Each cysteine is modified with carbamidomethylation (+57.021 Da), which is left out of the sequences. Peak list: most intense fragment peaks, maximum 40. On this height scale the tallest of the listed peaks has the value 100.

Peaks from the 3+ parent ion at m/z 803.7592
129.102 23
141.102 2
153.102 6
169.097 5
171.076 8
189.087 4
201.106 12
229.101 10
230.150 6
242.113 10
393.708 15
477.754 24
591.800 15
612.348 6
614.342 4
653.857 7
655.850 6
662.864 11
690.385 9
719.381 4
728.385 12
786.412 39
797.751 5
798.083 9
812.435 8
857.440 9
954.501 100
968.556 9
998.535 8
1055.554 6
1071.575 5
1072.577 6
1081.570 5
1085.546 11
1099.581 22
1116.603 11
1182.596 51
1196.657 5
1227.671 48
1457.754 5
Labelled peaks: [(786.412, "y7"), (393.708, "y7^2"), (857.440, "y8 +A"), (954.501, "y9 +P"), (477.754, "y9^2"), (1085.546, "y10 +M"), (1182.596, "y11 +P"), (591.800, "y11^2"), (655.850, "y12^2 +K"), (189.087, "b2 +TS"), (612.348, "b6"), (998.535, "b10"), (1099.581, "b11 +T"), (1227.671, "b12 +K"), (614.342, "b12^2"), (662.864, "b13^2 +P"), (728.385, "b14^2 +M"), (812.435, "b16^2 +PA"), (171.076, "b2-H2O"), (242.113, "b3-H2O"), (1081.570, "b11-H2O"), (653.857, "b13-H2O^2"), (719.381, "b14-H2O^2"), (1071.575, "a11"), (797.751, "p-H2O^3"), (798.083, "p-NH3^3"), (141.102, "internal-AP-CO"), (169.097, "internal-AP"), (201.106, "internal-PM-CO"), (229.101, "internal-PM"), (230.150, "internal-TK"), (1072.577, "a11 isotope")]
Proposed peptide: TSAPVRPTSTTKPMPAPTSQTPR 0.90
Modified residues: none; Formula: C102H173N31O34S; Monoisotopic mass: 2408.2482 Da; Explained intensity: 87%; Bond coverage: 9 of 22; Organism: Homo sapiens; Precursor neutral mass: 2408.256 Da; Residues the ladder does not order: T1-S2, A3-R6, P7-T10, P17-R23

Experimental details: The material is from Homo sapiens. Fragmented using HCD.